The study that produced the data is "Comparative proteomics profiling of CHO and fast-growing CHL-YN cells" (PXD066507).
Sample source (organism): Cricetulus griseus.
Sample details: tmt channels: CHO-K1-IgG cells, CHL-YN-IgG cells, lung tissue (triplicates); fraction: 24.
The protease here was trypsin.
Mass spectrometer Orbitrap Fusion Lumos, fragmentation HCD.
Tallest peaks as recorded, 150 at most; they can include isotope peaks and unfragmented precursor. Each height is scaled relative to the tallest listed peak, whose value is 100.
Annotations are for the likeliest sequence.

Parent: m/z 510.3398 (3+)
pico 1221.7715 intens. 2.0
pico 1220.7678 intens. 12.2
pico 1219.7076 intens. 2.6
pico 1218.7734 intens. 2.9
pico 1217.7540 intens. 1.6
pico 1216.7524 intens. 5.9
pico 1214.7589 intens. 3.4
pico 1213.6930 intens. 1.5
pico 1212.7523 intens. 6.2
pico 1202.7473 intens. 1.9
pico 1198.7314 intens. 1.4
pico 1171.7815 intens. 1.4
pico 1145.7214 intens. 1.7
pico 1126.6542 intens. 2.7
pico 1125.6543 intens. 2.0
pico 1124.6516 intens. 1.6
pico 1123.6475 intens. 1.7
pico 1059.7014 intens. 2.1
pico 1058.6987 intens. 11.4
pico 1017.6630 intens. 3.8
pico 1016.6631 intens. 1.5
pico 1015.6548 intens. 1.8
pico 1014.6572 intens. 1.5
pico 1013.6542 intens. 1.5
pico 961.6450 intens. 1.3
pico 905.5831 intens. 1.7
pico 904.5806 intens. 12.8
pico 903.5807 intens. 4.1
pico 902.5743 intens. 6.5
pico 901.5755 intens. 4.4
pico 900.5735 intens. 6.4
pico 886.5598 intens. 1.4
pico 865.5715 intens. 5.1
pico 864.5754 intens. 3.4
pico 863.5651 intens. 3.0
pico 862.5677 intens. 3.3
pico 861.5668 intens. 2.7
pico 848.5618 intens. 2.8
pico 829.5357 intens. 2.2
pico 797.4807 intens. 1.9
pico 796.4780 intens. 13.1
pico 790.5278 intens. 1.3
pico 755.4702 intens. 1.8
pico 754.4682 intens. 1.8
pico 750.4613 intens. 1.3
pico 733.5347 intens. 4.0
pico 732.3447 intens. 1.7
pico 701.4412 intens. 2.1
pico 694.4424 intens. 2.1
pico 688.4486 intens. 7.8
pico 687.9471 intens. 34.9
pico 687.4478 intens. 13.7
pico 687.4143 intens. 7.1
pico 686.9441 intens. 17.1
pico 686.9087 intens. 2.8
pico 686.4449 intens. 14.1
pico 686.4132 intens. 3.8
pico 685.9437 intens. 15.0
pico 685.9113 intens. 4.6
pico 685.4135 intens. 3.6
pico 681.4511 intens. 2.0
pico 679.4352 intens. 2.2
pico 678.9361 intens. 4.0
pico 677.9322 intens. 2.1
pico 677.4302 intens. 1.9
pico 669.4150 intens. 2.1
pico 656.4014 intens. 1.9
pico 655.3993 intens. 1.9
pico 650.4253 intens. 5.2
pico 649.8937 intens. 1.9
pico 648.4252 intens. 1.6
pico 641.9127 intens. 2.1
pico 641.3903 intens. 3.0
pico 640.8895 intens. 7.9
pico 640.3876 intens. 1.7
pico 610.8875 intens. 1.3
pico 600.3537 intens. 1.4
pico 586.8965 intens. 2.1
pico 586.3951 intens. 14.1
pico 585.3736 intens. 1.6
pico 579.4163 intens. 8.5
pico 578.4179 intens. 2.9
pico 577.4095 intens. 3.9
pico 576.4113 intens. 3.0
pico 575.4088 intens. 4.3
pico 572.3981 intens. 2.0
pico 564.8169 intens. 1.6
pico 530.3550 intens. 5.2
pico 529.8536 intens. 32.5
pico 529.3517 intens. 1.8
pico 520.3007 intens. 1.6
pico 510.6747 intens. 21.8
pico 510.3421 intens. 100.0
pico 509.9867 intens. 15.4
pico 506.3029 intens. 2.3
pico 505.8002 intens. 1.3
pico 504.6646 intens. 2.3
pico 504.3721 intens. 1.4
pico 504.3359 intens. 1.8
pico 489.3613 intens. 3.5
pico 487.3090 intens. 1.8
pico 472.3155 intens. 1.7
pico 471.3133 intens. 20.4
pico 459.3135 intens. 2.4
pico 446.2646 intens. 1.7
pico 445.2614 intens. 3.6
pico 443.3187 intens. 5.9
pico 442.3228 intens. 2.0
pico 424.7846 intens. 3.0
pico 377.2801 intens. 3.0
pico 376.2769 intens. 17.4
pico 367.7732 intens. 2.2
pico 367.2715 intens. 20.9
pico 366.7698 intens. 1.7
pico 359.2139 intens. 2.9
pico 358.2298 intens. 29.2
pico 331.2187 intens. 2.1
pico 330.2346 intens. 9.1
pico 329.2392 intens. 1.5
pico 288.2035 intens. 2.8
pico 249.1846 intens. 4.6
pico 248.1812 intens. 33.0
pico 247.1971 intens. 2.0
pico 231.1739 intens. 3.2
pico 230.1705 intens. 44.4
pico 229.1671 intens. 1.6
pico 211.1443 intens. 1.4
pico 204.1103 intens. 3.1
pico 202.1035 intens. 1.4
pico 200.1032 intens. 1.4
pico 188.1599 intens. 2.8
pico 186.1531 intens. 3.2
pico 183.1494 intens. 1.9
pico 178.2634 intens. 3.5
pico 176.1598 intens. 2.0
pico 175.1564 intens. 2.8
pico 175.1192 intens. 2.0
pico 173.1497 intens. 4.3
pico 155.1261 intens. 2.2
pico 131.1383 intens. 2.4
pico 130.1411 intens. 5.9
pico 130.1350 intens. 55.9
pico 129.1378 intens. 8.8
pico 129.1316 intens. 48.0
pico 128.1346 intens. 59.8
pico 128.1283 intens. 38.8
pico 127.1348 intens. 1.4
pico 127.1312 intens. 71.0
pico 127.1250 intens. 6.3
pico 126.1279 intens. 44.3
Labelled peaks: 376.2769 (y1), 733.5347 (y2), 367.2715 (y2^2), 848.5618 (y3), 424.7846 (y3^2), 961.6450 (y4), 1058.6987 (y5), 529.8536 (y5^2), 1171.7815 (y6), 586.3951 (y6^2), 358.2298 (b1), 471.3133 (b2), 681.4511 (b4), 796.4780 (b5), 330.2346 (a1), 443.3187 (a2), 504.3359 (precursor-H2O^3), 504.6646 (precursor-NH3^3), 510.3421 (precursor^3), 230.1705 (whole tag), 126.1279 (reporter), 127.1250 (reporter), 127.1312 (reporter), 127.1348 (reporter), 128.1283 (reporter), 128.1346 (reporter), 129.1316 (reporter), 129.1378 (reporter), 130.1350 (reporter), 130.1411 (reporter), 131.1383 (reporter), 231.1739 (whole tag isotope), 367.7732 (y2^2 isotope), 377.2801 (y1 isotope), 472.3155 (b2 isotope), 510.6747 (precursor^3 isotope), 530.3550 (y5^2 isotope), 586.8965 (y6^2 isotope), 797.4807 (b5 isotope), 1059.7014 (y5 isotope)
Call: (tmt)-QLPIDK(tmt)K(tmt)
Assignment confidence: high
Other possibilities: none
Molecular formula: C62[13C]12H128N13[15N]3O17 | Error: +1.2 ppm | Intensity explained: 62% | Observed mass: 1527.998 Da